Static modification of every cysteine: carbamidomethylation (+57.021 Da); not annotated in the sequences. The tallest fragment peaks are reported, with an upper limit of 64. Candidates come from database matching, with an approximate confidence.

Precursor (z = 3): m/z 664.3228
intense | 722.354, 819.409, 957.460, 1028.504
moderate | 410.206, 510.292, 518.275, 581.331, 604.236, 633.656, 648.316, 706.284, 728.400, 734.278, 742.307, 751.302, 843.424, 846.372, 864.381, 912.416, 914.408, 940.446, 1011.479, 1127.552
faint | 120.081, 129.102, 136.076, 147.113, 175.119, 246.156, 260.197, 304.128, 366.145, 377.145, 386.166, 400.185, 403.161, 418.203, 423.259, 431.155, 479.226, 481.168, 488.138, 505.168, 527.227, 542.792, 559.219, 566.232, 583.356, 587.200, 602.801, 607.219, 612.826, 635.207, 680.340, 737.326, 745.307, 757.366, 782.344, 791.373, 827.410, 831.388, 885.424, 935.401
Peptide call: VGNDW[Dioxidation]FLVANDFASYLK [90%]
PTMs: dioxidation on W5; Elemental formula: C93H131N21O28; Theoretical neutral mass: 1989.9472 Da
Matched peaks:
| m/z | ion |
|---|---|
| 147.11 | y1 |
| 260.20 | y2 |
| 423.26 | y3 |
| 510.29 | y4 |
| 581.33 | y5 |
| 728.40 | y6 |
| 843.42 | y7 |
| 957.46 | y8 |
| 1028.50 | y9 |
| 386.17 | b4 |
| 604.24 | b5 |
| 751.30 | b6 |
| 864.38 | b7 |
| 940.45 | y8-NH3 |
| 1011.48 | y9-NH3 |
| 734.28 | b6-NH3 |
| 846.37 | b7-H2O |
| 129.10 | a2 |
| 366.15 | int W[Dioxidation]F |
| 377.15 | int NDF |
| 400.19 | int VAND |
| 479.23 | int W[Dioxidation]FL |
| 481.17 | int DW[Dioxidation]F |
| 505.17 | int GNDW[Dioxidation] |
| 120.08 | imm F |
| 136.08 | imm Y |

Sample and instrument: The biological material was derived from Polytomella sp. SAG 198.80. The sample: strain: SAG 198.80; material: cells; medium: HBP medium with butyrate (1 gC/L); time: exponential growth phase. For digestion, trypsin was used. The instrument was Q Exactive HF.